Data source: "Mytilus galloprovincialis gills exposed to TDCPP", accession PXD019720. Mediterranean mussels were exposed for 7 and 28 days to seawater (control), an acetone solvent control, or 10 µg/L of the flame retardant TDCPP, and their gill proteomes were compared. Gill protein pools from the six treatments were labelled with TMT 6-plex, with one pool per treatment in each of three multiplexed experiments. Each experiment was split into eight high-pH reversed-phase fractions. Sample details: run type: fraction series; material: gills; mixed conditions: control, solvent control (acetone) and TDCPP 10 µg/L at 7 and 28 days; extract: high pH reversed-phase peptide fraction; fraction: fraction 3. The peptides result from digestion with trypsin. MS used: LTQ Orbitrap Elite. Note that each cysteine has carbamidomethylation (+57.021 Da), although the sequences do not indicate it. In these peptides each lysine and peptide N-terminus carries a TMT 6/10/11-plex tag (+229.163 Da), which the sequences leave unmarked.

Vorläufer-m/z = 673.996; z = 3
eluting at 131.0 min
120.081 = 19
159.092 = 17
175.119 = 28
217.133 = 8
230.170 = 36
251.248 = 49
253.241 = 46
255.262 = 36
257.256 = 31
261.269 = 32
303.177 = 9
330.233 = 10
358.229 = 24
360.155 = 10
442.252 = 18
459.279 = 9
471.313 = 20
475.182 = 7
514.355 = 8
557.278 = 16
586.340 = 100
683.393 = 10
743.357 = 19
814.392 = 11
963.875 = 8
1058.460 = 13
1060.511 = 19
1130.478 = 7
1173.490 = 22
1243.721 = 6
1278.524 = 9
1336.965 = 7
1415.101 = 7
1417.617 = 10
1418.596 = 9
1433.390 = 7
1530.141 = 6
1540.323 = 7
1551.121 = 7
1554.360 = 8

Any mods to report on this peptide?
Modifications to report: none.

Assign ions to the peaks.
175.12: y1, 459.28: y3, 358.23: b1, 471.31: b2, 586.34: b3, 683.39: b4, 1060.51: b7, 442.25: y3-17, 557.28: y4-17, 743.36: y5-17, 814.39: y6-17, 1058.46: y8-17, 1173.49: y9-17, 1417.62: y11-17, 330.23: a1, 360.16: DPF internal, 475.18: DPFD internal, 120.08: imm. F, 159.09: imm. W, 230.17: cleaved tag

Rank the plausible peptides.
* QIDPFDDEAWDQRR [99%]

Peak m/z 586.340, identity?
m/z 586.340 is identified as b3, representing the first 3 residues (QID), charge 1+.